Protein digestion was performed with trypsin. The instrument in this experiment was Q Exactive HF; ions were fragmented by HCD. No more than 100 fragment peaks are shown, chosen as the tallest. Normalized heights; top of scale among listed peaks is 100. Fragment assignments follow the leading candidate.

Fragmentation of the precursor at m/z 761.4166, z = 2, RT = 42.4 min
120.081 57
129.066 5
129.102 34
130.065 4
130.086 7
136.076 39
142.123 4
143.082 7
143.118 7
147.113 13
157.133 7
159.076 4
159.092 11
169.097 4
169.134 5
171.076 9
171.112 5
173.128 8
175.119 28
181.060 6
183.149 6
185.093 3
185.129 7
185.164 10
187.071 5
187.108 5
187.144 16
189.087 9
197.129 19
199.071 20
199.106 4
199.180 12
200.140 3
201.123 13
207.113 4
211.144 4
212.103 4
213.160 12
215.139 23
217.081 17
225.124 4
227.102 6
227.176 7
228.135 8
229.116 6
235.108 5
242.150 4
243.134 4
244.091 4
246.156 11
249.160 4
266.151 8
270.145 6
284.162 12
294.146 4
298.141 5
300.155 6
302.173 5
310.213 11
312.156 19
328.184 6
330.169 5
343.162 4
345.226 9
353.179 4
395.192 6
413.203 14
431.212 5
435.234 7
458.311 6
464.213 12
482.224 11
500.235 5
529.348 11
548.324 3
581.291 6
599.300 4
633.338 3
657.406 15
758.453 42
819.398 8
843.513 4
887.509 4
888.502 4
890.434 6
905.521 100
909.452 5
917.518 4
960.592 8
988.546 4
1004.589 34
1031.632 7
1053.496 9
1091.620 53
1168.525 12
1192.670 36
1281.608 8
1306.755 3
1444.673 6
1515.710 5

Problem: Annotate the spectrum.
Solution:
905.521 → y8
120.081 → F immonium
1091.620 → y10
758.453 → y7
1192.670 → y11
1004.589 → y9
175.119 → y1
215.139 → LT internal
199.071 → b2-H2O
197.129 → LT-H2O internal
312.156 → b3-H2O
217.081 → b2
187.144 → LT-CO internal
657.406 → y6
413.203 → b4-H2O
201.123 → SL internal
213.160 → LV internal
246.156 → y2
529.348 → y5
185.164 → LV-CO internal
345.226 → y3
189.087 → a2
173.128 → SL-CO internal
185.129 → AL internal
157.133 → AL-CO internal
143.118 → VA-CO internal
458.311 → y4
500.235 → b5-H2O
187.108 → SV internal
171.112 → VA internal
302.173 → a3
330.169 → b3
431.212 → b4
599.300 → b6-H2O
169.097 → SV-H2O internal
888.502 → y8-NH3
887.509 → y8-H2O

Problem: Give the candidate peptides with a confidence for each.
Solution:
* ESLTSVFTQALVAR | 0.99

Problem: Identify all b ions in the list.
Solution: b2, b3 and b4.